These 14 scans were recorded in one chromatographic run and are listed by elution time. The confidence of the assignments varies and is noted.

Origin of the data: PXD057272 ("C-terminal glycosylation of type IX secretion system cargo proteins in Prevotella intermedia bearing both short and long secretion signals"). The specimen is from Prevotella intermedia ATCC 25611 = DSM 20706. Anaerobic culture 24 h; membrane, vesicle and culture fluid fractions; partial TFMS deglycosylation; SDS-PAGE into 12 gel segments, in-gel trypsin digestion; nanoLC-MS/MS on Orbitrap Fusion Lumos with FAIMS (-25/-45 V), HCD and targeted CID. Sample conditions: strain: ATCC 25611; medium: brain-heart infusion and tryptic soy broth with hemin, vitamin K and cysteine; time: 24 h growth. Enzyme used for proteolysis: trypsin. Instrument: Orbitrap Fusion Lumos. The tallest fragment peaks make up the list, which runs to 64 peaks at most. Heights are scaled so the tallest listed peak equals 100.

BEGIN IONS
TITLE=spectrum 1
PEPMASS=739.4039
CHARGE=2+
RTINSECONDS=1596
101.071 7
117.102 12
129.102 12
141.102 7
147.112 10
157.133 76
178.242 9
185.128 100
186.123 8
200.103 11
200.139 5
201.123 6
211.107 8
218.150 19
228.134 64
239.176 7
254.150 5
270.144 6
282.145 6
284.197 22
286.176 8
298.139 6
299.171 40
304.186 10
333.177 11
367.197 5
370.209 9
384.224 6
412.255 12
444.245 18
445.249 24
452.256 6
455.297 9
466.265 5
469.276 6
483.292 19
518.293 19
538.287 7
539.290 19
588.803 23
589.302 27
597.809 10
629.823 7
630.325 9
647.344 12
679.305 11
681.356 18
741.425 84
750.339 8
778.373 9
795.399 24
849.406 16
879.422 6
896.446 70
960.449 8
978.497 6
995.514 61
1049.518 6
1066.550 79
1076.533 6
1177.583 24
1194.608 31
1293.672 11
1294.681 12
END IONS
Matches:
1. AIVQAVTNYK[+57.0215]DAK - more likely than not
Marked peaks: b2 at 185.13, y9 at 1066.55, a2 at 157.13, y7 at 896.45, int. VQ at 228.13, y8 at 995.51, int. VQA at 299.17, y10 at 1194.61, y10-18^2 isotope at 589.30, y6 at 795.40, y10-17 at 1177.58, y10-18^2 at 588.80, b3 at 284.20, y4 at 518.29, y2 at 218.15, b5 at 483.29, y5 at 681.36, y1-18 at 129.10, y11^2 at 647.34, b4 at 412.26, y11 isotope at 1294.68, y3 at 333.18, y11 at 1293.67, int. QA at 200.10, y10^2 at 597.81, y1 at 147.11, a5 at 455.30, y6-17 at 778.37, Q immonium at 101.07, y2-17 at 201.12, y7-17 at 879.42, y9-17 at 1049.52, y8-17 at 978.50, b5-17 at 466.27, y2-18 at 200.14

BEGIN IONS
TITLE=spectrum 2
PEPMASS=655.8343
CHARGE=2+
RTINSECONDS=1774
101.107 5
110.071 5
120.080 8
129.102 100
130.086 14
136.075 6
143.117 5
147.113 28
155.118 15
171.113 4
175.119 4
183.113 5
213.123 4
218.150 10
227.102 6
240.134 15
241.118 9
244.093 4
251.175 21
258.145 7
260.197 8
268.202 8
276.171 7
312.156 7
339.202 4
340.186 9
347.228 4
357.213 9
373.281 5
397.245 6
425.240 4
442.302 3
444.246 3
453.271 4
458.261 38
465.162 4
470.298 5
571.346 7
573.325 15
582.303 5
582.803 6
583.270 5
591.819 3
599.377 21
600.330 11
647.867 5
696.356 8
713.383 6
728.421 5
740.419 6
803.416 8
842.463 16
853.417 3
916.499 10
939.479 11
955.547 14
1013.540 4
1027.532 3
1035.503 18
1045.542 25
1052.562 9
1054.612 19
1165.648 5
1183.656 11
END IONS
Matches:
1. FKGEYDIPE[+14.0157]AK - highly likely
Marked peaks: y1-18 at 129.10, y4 at 458.26, y1 at 147.11, y9 at 1035.50, y1-17 at 130.09, y2 at 218.15, F immonium at 120.08, int. PE[+14.0157]A at 312.16, b2 at 276.17, y5 at 571.35, y10^2 isotope at 582.80, Y immonium at 136.08, y10^2 at 582.30, K immonium at 101.11, int. GEYD at 465.16, int. IPE[+14.0157]A at 425.24, b7 at 853.42

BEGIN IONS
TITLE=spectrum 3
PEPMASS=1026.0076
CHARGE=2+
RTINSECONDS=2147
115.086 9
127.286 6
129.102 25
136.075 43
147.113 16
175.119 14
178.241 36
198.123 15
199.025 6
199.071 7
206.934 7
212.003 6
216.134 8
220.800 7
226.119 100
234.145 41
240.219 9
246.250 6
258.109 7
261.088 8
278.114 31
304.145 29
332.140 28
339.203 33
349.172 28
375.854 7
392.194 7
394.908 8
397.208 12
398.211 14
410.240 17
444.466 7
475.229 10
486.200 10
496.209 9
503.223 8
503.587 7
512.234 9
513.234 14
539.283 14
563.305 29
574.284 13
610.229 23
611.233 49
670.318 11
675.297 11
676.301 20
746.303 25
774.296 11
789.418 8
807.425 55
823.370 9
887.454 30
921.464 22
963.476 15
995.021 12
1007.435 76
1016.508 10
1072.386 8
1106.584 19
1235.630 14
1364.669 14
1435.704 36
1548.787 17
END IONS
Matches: unidentified

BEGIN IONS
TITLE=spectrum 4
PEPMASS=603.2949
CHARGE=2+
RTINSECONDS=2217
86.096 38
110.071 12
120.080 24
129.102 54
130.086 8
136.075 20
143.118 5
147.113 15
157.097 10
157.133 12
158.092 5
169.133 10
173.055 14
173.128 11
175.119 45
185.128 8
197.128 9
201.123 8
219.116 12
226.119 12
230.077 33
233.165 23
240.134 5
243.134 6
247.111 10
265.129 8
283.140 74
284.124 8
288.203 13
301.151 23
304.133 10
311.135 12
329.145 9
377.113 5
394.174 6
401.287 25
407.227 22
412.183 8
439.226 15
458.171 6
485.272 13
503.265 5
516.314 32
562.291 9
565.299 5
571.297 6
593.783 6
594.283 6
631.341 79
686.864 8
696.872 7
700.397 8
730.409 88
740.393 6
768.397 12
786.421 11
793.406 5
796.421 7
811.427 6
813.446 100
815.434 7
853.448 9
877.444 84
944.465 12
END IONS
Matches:
1. GDGVM[+15.9949]VDDIIR - almost certain
Marked peaks: y7-64 at 813.45, y6 at 730.41, y7 at 877.44, y5 at 631.34, int. GV-28 at 129.10, y1 at 175.12, L/I immonium at 86.10, b3 at 230.08, y4 at 516.31, y3 at 401.29, a4 at 301.15, y7-64^2 at 407.23, y7^2 at 439.23, b2 at 173.06, y2 at 288.20, int. VM[+15.9949]-28 at 219.12, b4-18 at 311.14, int. GVM[+15.9949] at 304.13, int. GV at 157.10, int. VM[+15.9949] at 247.11, b4 at 329.15, b5-64 at 412.18, prec-64^2 at 571.30, b5-18 at 458.17, y1-17 at 158.09

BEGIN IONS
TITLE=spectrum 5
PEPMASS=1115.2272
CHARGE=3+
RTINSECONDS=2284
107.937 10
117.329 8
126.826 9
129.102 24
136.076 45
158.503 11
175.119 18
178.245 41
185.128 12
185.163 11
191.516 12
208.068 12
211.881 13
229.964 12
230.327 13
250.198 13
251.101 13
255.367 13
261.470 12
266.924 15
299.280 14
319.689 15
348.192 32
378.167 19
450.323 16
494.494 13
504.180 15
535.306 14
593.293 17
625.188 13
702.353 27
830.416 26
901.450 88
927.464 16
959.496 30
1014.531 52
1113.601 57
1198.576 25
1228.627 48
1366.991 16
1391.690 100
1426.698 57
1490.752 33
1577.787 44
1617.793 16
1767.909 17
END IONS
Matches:
1. LAYVDQQHKDIDPN[+0.9840]KSVYDVIAQGNENIR - about even
2. LAYVDQQHKDIDPNKSVYDVIAQGNENIR as its M+1 isotope - less likely
The 1 Da shift has two readings: isotope or deamidation.
Marked peaks, taking the likeliest candidate: y12 at 1391.69, y8 at 901.45, y10 at 1113.60, b12 at 1426.70, y9 at 1014.53, y11 at 1228.63, Y immonium at 136.08, y14 at 1577.79, y13 at 1490.75, b3 at 348.19, y17^2 at 959.50, y6 at 702.35, y7 at 830.42, b10 at 1198.58, int. YVD at 378.17, y1 at 175.12, b16^2 at 927.46, b2 at 185.13

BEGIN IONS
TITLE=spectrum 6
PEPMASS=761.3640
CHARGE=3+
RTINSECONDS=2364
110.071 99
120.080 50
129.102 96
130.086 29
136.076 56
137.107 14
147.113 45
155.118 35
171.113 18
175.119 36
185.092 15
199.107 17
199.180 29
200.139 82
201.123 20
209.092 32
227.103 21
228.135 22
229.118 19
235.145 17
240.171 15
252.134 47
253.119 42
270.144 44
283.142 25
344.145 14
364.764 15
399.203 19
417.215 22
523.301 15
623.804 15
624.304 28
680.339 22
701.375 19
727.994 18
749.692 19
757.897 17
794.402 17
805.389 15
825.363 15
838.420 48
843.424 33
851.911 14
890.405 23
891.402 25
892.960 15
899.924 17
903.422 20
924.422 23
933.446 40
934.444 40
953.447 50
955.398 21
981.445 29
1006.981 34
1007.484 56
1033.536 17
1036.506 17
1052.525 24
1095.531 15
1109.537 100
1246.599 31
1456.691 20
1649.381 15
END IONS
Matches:
1. [+26.0157]-DKFYVEDIHGVDWEGYRK - highly likely
Marked peaks: y9 at 1109.54, H immonium at 110.07, y1-18 at 129.10, y16^2 isotope at 1007.48, Y immonium at 136.08, y7 at 953.45, F immonium at 120.08, y6 at 838.42, b2-18 at 252.13, y1 at 147.11, b2 at 270.14, b2-17 at 253.12, y15^2 at 933.45, y16^2 at 1006.98, y10 at 1246.60, b16-18^2 at 981.45, y1-17 at 130.09, y8 at 1052.53, b3 at 417.22, y11^2 at 680.34, int. VE-28 at 201.12, y12-18 at 1456.69, int. VE at 229.12, b3-18 at 399.20, b8 at 1036.51, y4 at 523.30, y10^2 at 623.80, y14^2 at 851.91, int. VED at 344.15

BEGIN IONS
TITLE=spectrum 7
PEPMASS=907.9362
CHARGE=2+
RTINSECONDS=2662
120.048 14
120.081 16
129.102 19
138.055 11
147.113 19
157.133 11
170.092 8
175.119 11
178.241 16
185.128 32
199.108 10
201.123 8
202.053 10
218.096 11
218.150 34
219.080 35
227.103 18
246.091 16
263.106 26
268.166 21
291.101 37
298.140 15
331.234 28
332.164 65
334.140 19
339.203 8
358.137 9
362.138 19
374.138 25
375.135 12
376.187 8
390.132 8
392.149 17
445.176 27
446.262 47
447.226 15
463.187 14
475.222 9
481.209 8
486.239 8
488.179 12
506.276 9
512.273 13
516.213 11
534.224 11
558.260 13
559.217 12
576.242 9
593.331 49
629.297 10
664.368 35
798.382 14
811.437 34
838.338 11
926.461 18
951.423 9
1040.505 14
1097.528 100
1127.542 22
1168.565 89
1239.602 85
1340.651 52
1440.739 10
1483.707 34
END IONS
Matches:
1. IAM[+15.9949]E[+14.0157]TAAGNDFAFDLAK - highly likely
Marked peaks: y10 at 1097.53, y11 at 1168.57, y12 at 1239.60, b3 at 332.16, y13 at 1340.65, y5 at 593.33, y4 at 446.26, int. M[+15.9949]E[+14.0157] at 291.10, y6 at 664.37, int. AM[+15.9949] at 219.08, y14 at 1483.71, y2 at 218.15, y7 at 811.44, b2 at 185.13, y3 at 331.23, int. M[+15.9949]E[+14.0157]-28 at 263.11, int. M[+15.9949]E[+14.0157]T-18 at 374.14, b3-64 at 268.17, y1-18 at 129.10, y1 at 147.11, int. DFA at 334.14, int. AM[+15.9949]E[+14.0157] at 362.14, y8 at 926.46, int. M[+15.9949]E[+14.0157]T at 392.15, F immonium at 120.08, a4 at 447.23, y9 at 1040.51, int. AM[+15.9949]E[+14.0157]T at 463.19, b5-18 at 558.26, b5-64 at 512.27, a2 at 157.13, b6-18 at 629.30, int. AGND at 358.14, b4 at 475.22, int. DFAF at 481.21, int. FDL at 376.19, y2-17 at 201.12

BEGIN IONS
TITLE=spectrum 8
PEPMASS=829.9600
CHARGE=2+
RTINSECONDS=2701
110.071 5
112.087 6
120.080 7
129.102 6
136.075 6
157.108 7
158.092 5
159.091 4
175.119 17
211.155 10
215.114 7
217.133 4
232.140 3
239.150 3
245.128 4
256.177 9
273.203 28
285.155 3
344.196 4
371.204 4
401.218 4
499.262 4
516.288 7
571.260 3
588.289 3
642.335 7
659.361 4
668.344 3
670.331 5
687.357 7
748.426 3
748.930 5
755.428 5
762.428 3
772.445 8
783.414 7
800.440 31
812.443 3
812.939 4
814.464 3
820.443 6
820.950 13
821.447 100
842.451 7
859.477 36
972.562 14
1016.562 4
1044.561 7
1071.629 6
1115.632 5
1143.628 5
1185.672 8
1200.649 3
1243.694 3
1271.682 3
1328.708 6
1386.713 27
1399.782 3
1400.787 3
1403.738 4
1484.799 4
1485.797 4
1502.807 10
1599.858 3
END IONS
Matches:
1. RVW[+31.9898]NVIPFVGAGVGR - highly likely
Marked peaks: prec-17^2 at 821.45, y9 at 859.48, b6 at 800.44, y13-17 at 1386.71, y1 at 175.12, y10 at 972.56, prec-18^2 at 820.95, y14 at 1502.81, b2 at 256.18, a6 at 772.45, y12 at 1185.67, b8 at 1044.56, b6-17 at 783.41, y2-17 at 215.11, F immonium at 120.08, y9-17 at 842.45, b5 at 687.36, y6 at 516.29, y1-18 at 157.11, R-17 immonium at 112.09, y11 at 1071.63, b12 at 1328.71, b9 at 1143.63, a9 at 1115.63, b5-17 at 670.33, y1-17 at 158.09, y6-17 at 499.26, int. PF at 245.13, W immonium at 159.09, int. PFVG at 401.22, int. PF-28 at 217.13, a8 at 1016.56, int. PFV at 344.20, y4-17 at 371.20, y13 at 1403.74, a5 at 659.36, b14 at 1484.80, b14 isotope at 1485.80, b4 at 588.29, y2 at 232.14, b10 at 1200.65, b2-17 at 239.15, b4-17 at 571.26, a11 at 1243.69, int. VGAG at 285.16, y8 at 762.43, b11 at 1271.68

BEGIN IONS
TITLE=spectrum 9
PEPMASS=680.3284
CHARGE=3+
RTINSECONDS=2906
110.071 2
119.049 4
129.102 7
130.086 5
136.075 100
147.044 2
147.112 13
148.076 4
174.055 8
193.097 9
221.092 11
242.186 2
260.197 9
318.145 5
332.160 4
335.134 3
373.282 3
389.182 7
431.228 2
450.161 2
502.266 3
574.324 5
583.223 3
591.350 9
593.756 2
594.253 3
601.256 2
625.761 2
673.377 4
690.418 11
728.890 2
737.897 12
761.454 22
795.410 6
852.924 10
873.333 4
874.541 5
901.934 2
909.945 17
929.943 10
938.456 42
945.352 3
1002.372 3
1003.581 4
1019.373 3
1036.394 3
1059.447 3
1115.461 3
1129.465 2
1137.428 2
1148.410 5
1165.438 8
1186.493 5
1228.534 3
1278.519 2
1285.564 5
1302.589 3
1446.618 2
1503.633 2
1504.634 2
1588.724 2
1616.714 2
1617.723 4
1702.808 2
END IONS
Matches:
1. YGNDDERADEIAVW[+31.9898]LLK - highly likely
Marked peaks: Y immonium at 136.08, y16^2 at 938.46, y6 at 761.45, y15^2 at 909.95, y1 at 147.11, y12^2 at 737.90, y5 at 690.42, b2 at 221.09, y14^2 at 852.92, y16-17^2 at 929.94, y2 at 260.20, y4 at 591.35, a2 at 193.10, b10 at 1165.44, int. AVW[+31.9898] at 389.18, y1-18 at 129.10, y13^2 at 795.41, y4-17 at 574.32, b10-17 at 1148.41, y7 at 874.54, y1-17 at 130.09, int. VW[+31.9898] at 318.15, y8 at 1003.58, y11^2 at 673.38, int. W[+31.9898]L at 332.16, b10^2 at 583.22, y3 at 373.28, int. IAVW[+31.9898] at 502.27, b9-17 at 1019.37, b3 at 335.13, b9 at 1036.39, y12-18^2 at 728.89, y2-18 at 242.19, b4 at 450.16, int. VW[+31.9898]L at 431.23, b11 at 1278.52

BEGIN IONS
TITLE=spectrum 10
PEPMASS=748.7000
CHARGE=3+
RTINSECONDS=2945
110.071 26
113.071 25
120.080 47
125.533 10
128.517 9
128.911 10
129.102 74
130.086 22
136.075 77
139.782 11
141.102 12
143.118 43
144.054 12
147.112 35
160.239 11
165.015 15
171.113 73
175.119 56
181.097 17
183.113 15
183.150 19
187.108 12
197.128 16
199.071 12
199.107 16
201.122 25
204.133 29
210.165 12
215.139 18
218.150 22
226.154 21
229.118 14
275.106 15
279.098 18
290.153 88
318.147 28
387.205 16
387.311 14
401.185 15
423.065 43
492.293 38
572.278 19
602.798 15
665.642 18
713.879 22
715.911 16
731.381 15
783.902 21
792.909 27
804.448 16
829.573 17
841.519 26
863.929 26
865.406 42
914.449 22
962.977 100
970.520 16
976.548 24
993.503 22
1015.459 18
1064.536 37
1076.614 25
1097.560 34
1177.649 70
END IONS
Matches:
1. AVM[+15.9949]PTFC[+57.0215]ELLAKEEDAFVR as its M+2 isotope - almost certain
Marked peaks: y16^2 at 962.98, a3 at 290.15, b2 at 171.11, y1 at 175.12, F immonium at 120.08, a2 at 143.12, y7 at 865.41, y4 at 492.29, y9 at 1064.54, b3 at 318.15, y14^2 at 863.93, y8 at 993.50, y15^2 at 914.45

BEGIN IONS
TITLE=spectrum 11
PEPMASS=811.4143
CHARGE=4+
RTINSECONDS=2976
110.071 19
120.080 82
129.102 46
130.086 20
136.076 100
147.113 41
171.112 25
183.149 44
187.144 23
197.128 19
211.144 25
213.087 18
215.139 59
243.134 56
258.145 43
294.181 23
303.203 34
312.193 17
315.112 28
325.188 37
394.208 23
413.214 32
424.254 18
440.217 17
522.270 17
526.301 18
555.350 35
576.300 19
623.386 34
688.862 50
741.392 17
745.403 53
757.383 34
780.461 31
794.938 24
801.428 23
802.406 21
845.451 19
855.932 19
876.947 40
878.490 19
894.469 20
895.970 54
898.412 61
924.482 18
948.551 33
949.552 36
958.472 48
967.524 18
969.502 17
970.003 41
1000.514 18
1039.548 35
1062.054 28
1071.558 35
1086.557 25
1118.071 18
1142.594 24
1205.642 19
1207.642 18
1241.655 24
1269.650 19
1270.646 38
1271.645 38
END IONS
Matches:
1. [+26.0157]-KGVAQIKPDSDPNIVSDFYAIM[+15.9949]GDILHEK - less likely
Marked peaks: Y immonium at 136.08, F immonium at 120.08, b17^2 at 895.97, b14^2 at 745.40, b13^2 at 688.86, y8 at 958.47, y1-18 at 129.10, y2-18 at 258.15, y1 at 147.11, int. PNI at 325.19, y9 at 1071.56, b6 at 623.39, y3 at 413.21, b20^2 at 1086.56, y10 at 1142.59, b15^2 at 794.94, y11-64 at 1241.66, b3-17 at 294.18, y8-64 at 894.47, y1-17 at 130.09, H immonium at 110.07, y4 at 526.30, int. PNIV at 424.25, int. DPNI at 440.22, b6^2 at 312.19, b18^2 at 969.50

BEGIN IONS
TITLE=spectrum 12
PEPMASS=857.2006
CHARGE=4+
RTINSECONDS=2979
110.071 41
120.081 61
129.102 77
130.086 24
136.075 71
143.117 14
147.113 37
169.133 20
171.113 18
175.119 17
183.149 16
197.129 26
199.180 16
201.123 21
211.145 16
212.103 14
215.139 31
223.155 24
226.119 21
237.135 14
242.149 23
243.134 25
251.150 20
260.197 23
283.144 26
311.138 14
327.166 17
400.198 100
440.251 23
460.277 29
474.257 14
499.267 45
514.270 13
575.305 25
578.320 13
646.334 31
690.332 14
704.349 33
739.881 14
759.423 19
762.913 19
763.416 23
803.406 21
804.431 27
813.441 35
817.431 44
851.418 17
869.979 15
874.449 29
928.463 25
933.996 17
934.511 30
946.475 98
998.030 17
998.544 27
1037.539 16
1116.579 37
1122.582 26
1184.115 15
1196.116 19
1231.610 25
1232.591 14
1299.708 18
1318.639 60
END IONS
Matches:
1. VYHVFLDKPVTPQTLQQISDGIELEDGE[+14.0157]IK - highly likely
Marked peaks: b3 at 400.20, y8 at 946.48, y1-18 at 129.10, Y immonium at 136.08, F immonium at 120.08, y12 at 1318.64, b4 at 499.27, y7 at 817.43, H immonium at 110.07, y10 at 1116.58, y1 at 147.11, b14^2 at 813.44, y6 at 704.35, b5 at 646.33, int. TL at 215.14, b7 at 874.45, y4 at 460.28, b14-18^2 at 804.43, int. PV at 197.13, y8-18 at 928.46, int. IE at 243.13, y11 at 1231.61, y5 at 575.31, y1-17 at 130.09, b13^2 isotope at 763.42, y2 at 260.20, int. DKPV at 440.25, int. LQ at 242.15, int. PQ at 226.12, int. VT at 201.12, int. PV-28 at 169.13, b13^2 at 762.91, b6 at 759.42, int. GI at 171.11, b11 at 1299.71, int. TPQ at 327.17, b17^2 at 998.03, b21^2 at 1184.12, b15^2 at 869.98, int. HV at 237.14, int. GI-28 at 143.12

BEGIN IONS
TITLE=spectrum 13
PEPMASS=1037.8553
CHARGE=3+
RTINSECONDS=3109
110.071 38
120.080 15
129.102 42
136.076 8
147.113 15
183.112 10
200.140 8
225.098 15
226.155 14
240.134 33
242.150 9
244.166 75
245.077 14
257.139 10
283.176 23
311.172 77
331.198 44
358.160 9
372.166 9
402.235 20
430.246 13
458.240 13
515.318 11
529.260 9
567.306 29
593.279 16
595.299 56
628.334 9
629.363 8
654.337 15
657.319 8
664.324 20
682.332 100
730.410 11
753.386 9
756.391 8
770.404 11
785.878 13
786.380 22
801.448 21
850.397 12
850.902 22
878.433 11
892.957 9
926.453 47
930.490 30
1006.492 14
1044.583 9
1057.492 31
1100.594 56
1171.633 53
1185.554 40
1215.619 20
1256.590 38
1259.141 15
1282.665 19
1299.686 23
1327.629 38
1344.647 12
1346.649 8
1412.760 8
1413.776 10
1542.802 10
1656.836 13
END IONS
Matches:
1. [+26.0157]-VGGAFHSPFMQAAKDELQAGIEATNIASPK - highly likely
Marked peaks: b7 at 682.33, b4 at 311.17, y2 at 244.17, y11 at 1100.59, b6 at 595.30, y12 at 1171.63, b9 at 926.45, y3 at 331.20, y1-18 at 129.10, b11 at 1185.55, b13 at 1327.63, H immonium at 110.07, b12 at 1256.59, b3 at 240.13, b10 at 1057.49, y9 at 930.49, a6 at 567.31, a4 at 283.18, y13 at 1299.69, b15^2 isotope at 786.38, b16^2 isotope at 850.90, y8 at 801.45, y4 at 402.24, y23^2 at 1215.62, y13-17 at 1282.67, b11^2 at 593.28, a7 at 654.34, y1 at 147.11, F immonium at 120.08, int. HS at 225.10, y24^2 at 1259.14, int. DE at 245.08, b19^2 at 1006.49, y2-18 at 226.16, a5 at 430.25, y16 at 1656.84, b5 at 458.24, b15^2 at 785.88, b16^2 at 850.40, y5 at 515.32, y7 at 730.41, b2 at 183.11, int. LQ at 242.15, int. FHS at 372.17, int. DEL at 358.16, y6 at 629.36, int. AK at 200.14

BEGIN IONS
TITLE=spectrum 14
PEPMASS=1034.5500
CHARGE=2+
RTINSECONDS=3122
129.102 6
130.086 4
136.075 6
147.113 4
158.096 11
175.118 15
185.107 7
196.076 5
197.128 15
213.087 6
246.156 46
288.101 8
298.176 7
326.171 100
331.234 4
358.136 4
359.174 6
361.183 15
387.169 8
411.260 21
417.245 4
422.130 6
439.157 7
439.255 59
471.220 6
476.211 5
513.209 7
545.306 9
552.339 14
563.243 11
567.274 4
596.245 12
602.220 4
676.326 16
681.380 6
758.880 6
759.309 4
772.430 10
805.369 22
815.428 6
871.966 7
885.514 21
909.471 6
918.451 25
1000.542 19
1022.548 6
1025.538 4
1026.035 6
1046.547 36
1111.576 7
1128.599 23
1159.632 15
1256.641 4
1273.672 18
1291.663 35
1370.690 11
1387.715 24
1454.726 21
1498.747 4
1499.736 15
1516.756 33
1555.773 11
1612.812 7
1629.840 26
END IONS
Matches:
1. [+26.0157]-IGEIIENNIKLELSDDAR - highly likely
Marked peaks: b3 at 326.17, b4 at 439.26, y2 at 246.16, y9 at 1046.55, y13 at 1516.76, y14 at 1629.84, y8 at 918.45, y12 at 1387.72, y7 at 805.37, a4 at 411.26, y11 at 1273.67, y6 at 676.33, y13-17 at 1499.74, y3 at 361.18, b2 at 197.13, y1 at 175.12, y10 at 1159.63, b5 at 552.34, y12-17 at 1370.69, y5 at 563.24, a3 at 298.18, y14-17 at 1612.81, y15^2 at 871.97, b8 at 909.47, y13^2 at 758.88, b6 at 681.38, prec-17^2 at 1026.04, y14^2 at 815.43, b9 at 1022.55, int. IENN at 471.22, y4 at 476.21, y11-17 at 1256.64, int. ENN at 358.14, y13-18 at 1498.75, prec-18^2 at 1025.54